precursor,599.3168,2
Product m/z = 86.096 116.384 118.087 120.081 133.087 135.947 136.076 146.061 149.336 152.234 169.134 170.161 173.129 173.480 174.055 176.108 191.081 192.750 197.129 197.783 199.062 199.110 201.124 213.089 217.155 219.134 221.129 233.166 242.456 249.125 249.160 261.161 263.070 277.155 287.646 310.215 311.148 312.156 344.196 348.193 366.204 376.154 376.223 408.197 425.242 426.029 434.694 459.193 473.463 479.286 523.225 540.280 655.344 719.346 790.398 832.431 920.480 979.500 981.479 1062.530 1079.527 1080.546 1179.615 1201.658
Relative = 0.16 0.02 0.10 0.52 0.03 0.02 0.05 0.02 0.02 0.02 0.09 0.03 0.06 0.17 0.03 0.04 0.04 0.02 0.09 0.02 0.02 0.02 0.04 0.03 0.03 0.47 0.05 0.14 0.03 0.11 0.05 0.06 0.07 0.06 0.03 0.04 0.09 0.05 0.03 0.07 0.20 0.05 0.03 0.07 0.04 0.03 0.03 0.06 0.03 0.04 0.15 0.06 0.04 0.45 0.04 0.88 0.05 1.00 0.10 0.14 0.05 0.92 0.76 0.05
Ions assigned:
imm L/I: 86.096
y1: 118.087
imm F: 120.081
internal PV-CO: 169.134
internal PV: 197.129
y2-H2O: 201.124
internal DP: 213.089
y2: 219.134
internal FT-CO: 221.129
a2: 233.166
internal FT: 249.125
b2: 261.161
internal M(+15.99)D: 263.070
internal PVI: 310.215
internal DPV: 312.156
b3-CH4SO: 344.196
y3-H2O: 348.193
y3: 366.204
internal LM(+15.99)D: 376.154
b3: 408.197
internal DPVI: 425.242
internal M(+15.99)DPV: 459.193
y4: 479.286
b4: 523.225
b6-CH4SO: 655.344
b6: 719.346
b7: 832.431
b8: 979.500
b9-H2O: 1062.530
b9: 1080.546
Match: FLM(+15.99)DPVIFTV
Conf.: very high, 99%
Not ruled out: none in contention
Chemical formula: C58H88N10O15S
Intensity explained: 74%
Source protein: Adhesion G protein-coupled receptor L1 (ADGRL1, O94910)
Protein's organism: Homo sapiens
Order taken from the database: F1-L2, P5-V6

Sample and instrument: Sampled organism(s): Homo sapiens. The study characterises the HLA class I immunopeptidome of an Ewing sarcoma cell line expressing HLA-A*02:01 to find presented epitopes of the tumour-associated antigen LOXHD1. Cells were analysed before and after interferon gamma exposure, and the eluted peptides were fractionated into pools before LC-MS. The sample: run type: fraction series; strain: SK-N-MC expressing HLA-A*02:01; material: cells; health: Ewing sarcoma; treatment: untreated; extract: HLA class I peptides (bb7.2 immunoprecipitation); fraction: 4. No enzymatic digestion preceded the measurement of these peptides. Data acquired on Orbitrap Fusion.